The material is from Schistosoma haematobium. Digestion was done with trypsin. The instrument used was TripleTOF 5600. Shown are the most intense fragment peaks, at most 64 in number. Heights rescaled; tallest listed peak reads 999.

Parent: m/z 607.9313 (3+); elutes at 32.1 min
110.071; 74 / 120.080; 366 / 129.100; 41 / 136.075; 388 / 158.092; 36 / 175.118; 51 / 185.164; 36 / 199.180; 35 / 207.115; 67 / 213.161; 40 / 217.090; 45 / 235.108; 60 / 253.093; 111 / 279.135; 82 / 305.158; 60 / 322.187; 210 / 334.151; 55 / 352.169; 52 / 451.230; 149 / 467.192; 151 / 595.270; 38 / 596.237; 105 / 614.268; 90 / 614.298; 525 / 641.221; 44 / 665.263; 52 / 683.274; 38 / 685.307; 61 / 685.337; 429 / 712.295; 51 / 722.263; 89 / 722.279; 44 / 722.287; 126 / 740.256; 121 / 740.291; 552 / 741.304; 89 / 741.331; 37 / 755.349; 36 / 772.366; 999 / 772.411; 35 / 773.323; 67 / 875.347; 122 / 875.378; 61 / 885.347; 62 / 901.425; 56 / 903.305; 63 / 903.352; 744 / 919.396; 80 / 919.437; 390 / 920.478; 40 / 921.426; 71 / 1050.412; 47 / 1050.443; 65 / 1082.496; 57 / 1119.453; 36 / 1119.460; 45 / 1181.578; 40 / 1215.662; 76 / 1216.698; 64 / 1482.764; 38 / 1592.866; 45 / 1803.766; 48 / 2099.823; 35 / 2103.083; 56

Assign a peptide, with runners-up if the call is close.
HDVDESGYFSAYEFR 99%

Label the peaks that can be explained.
[(110.071, "imm(H)"), (120.080, "imm(F)"), (136.075, "imm(Y)"), (158.092, "y1-NH3"), (175.118, "y1"), (207.115, "internal FS-CO"), (235.108, "internal FS"), (253.093, "b2"), (305.158, "y2-NH3"), (322.187, "y2"), (334.151, "b3-H2O"), (451.230, "y3"), (467.192, "b4"), (596.237, "b5"), (614.298, "y4"), (665.263, "b6-H2O"), (683.274, "b6"), (685.337, "y5"), (712.295, "a7"), (722.279, "b7-H2O"), (740.291, "b7"), (755.349, "y6-NH3"), (772.366, "y6"), (885.347, "b8-H2O"), (901.425, "y7-H2O"), (903.352, "b8"), (919.437, "y7"), (1050.412, "b9"), (1082.496, "y8"), (1119.453, "b10-H2O")]

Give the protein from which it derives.
Calpain (MS3_02003, A0A094ZH52), residues 1921 to 1935; the same sequence is also encoded elsewhere (other genes: 1).